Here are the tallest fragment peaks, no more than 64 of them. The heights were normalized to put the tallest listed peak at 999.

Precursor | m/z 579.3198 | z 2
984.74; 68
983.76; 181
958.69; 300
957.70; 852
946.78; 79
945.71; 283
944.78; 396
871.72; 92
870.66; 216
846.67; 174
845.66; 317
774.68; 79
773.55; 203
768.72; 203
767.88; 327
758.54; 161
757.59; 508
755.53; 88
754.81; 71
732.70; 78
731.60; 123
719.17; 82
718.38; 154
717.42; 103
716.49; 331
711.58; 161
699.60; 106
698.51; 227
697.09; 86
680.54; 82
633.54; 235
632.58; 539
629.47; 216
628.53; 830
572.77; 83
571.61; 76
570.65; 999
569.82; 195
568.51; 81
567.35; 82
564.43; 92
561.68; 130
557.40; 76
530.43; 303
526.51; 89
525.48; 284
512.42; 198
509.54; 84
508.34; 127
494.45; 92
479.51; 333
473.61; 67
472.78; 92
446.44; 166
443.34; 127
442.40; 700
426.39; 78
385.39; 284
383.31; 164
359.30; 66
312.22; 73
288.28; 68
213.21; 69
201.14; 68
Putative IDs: {"SLSLEWGPIR": "99%"}
PTMs: none | Elemental formula: C53H84N14O15 | Precursor mass error: +0.9 ppm | Precursor neutral mass: 1156.625 Da | Order not fixed by the main ion series: S1-L2, P8-I9
Ions assigned: y3 at 385.39 | y4 at 442.40 | y5 at 628.53 | y6 at 757.59 | y7 at 870.66 | y8 at 957.70 | y8++ at 479.51 | b2 at 201.14 | b5 at 530.43 | b6 at 716.49 | b7 at 773.55 | b9 at 983.76 | b4-H2O at 383.31 | b5-H2O at 512.42 | b6-H2O at 698.51 | b7-H2O at 755.53 | parent-H2O++ at 570.65 | y4 isotope at 443.34 | y5 isotope at 629.47 | b6-H2O isotope at 699.60 | b6 isotope at 717.42 | y6 isotope at 758.54 | b7 isotope at 774.68 | y7 isotope at 871.72 | y8 isotope at 958.69 | b9 isotope at 984.74

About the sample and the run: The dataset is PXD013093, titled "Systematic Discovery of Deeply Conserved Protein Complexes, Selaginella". Organism: Selaginella moellendorffii. Recorded for this sample: run type: fraction series; material: green tissue; extract: native protein extract, size exclusion chromatography; fraction: SEC fraction 20. Proteolysis: trypsin. MS/MS acquired on Orbitrap Fusion Lumos. Fragment masses are of low resolution, good to about 0.5 m/z.